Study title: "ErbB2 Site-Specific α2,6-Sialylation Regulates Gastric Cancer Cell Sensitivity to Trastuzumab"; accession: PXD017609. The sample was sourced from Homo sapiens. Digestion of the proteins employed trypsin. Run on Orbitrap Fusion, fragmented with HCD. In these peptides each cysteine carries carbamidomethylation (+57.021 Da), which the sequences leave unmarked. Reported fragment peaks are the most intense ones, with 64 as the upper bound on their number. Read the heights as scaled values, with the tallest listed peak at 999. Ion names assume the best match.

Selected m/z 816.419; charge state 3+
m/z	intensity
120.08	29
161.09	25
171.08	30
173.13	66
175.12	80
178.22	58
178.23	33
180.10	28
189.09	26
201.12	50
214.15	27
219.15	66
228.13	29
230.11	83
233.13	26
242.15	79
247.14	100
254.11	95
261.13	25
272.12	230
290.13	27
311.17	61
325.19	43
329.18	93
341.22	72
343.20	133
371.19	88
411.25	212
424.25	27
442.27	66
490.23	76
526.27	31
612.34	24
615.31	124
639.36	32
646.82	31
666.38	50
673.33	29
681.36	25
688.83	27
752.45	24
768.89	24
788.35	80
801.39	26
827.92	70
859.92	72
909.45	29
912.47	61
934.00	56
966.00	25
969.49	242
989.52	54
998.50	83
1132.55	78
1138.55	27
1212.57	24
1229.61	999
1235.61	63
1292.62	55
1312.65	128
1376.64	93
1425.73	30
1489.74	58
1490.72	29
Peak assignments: [(175.12, "y1"), (411.25, "y3"), (526.27, "y4"), (639.36, "y5"), (752.45, "y6"), (912.47, "y7"), (969.49, "y8"), (1132.55, "y9"), (1229.61, "y10"), (615.31, "y10++"), (1376.64, "y11"), (688.83, "y11++"), (1489.74, "y12"), (859.92, "y14++"), (909.45, "y15++"), (966.00, "y16++"), (189.09, "b2"), (290.13, "b3"), (1212.57, "y10-NH3"), (1312.65, "y11-CH4SO"), (1425.73, "y12-CH4SO"), (827.92, "y14-CH4SO++"), (934.00, "y16-CH4SO++"), (171.08, "b2-H2O"), (272.12, "b3-H2O"), (371.19, "b4-H2O"), (612.34, "b6-H2O"), (161.09, "a2"), (173.13, "int. TV-CO"), (201.12, "int. TV"), (214.15, "int. QL-CO"), (228.13, "int. VQ"), (230.11, "int. TQ"), (242.15, "int. QL"), (261.13, "int. LM(ox)"), (311.17, "int. TVQ-H2O"), (325.19, "int. TQL-H2O"), (329.18, "int. TVQ"), (341.22, "int. VQL"), (343.20, "int. TQL"), (442.27, "int. TVQL"), (490.23, "int. TQLM(ox)")]
Suggested sequence: TSTVQLVTQLM(ox)PYGCLLDHVR (secure, 99%)
Mods: oxidation on M11
Elemental formula: C106H175N29O33S2
Calculated mass: 2446.2349 Da
Bonds covered: 16 of 20
Source protein: Receptor tyrosine-protein kinase erbB-2 (ERBB2, P04626)
Species: Homo sapiens
Observed mass: 2446.235 Da
Peptide ends: one end was not made by the enzyme
Stretches of unproven order: T1-S2, V4-Q5, T8-Q9, H19-V20